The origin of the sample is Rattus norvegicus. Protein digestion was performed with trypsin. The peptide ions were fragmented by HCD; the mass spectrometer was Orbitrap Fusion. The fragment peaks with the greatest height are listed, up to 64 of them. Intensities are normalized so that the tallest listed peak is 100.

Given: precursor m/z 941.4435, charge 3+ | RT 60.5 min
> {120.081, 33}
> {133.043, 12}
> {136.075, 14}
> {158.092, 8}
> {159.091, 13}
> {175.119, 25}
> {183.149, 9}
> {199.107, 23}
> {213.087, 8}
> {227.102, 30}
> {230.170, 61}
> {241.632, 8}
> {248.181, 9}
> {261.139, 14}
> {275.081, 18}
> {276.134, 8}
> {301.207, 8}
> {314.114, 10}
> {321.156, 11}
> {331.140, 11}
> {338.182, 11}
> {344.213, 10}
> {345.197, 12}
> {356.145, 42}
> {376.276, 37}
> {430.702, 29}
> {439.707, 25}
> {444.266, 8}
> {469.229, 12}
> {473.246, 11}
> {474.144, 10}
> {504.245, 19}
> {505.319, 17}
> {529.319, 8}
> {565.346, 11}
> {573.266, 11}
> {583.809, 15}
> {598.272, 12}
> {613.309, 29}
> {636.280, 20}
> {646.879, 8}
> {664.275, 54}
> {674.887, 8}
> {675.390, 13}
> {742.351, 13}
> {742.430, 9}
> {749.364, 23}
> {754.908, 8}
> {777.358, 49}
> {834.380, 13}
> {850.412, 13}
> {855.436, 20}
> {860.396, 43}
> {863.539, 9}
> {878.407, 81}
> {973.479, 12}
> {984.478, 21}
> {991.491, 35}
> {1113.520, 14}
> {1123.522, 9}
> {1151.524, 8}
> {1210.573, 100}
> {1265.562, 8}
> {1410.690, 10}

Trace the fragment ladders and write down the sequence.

With a charge of 3+, the precursor at m/z 941.4435 amounts to 2821.309 Da as a neutral molecule.

Beginning at water plus a proton (19.018), read the y ions from the C-terminus:
y1 175.119: +156.101 = R
y2 338.182: +163.063 = Y
y4 613.309: +275.127 = a gap that fits F + Q (order open)
y5 742.351: +129.042 = E
y6 855.436: +113.085 = L/I
y7 984.478: +129.042 = E
y8 1113.520: +129.042 = E
y9 1210.573: +97.053 = P
y11 1410.690: +200.117 = a gap that fits L/I + S, or T + V (order open)
Delta mass, final y ion to intact peptide (MH+): 1411.63 = a gap that this step does not resolve

b ladder, starting at 1.007 for a proton, read from the N-terminus:
b1 344.213: +343.206 = N with the terminal +229.16
b2 504.245: +160.032 = C(+57.02)
b3 664.275: +160.030 = C(+57.02)
b4 777.358: +113.083 = L/I
b5 878.407: +101.049 = T
b6 991.491: +113.084 = L/I
b7 1151.524: +160.033 = C(+57.02)
b8 1265.562: +114.038 = N

From b 1265.562, y 1410.690 and the neutral mass: 147.07 = F

Result: (+229.16)-NC(+57.02)C(+57.02)LTLC(+57.02)NF[gap 200.117]PEELE[gap 275.127]YR, incomplete where a mass is shown. Mass does not tell L from I, so L stands for either.

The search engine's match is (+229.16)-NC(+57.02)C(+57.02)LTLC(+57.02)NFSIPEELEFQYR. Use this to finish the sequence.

SI weighs 200.116, for the gap of 200.117.
FQ weighs 275.127, for the gap of 275.127.
Total: 2821.308 Da calculated, 2821.309 Da from the precursor.

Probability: 99%
Peaks accounted for:
imm. F	120.08
imm. C(cam)	133.04
imm. Y	136.08
y1-NH3	158.09
y1	175.12
PE-CO internal	199.11
PE internal	227.10
whole tag	230.17
C(+57.02)N internal	275.08
FQ internal	276.13
y2-NH3	321.16
y2	338.18
b1	344.21
PEE internal	356.15
IPEE internal	469.23
b2	504.25
PEELE internal	598.27
y4	613.31
a3	636.28
b3	664.28
y5	742.35
a4	749.36
b4	777.36
a5	850.41
y6	855.44
b5-H2O	860.40
b5	878.41
b6-H2O	973.48
y7	984.48
b6	991.49
y8	1113.52
a7	1123.52
b7	1151.52
y9	1210.57
b8	1265.56
y11	1410.69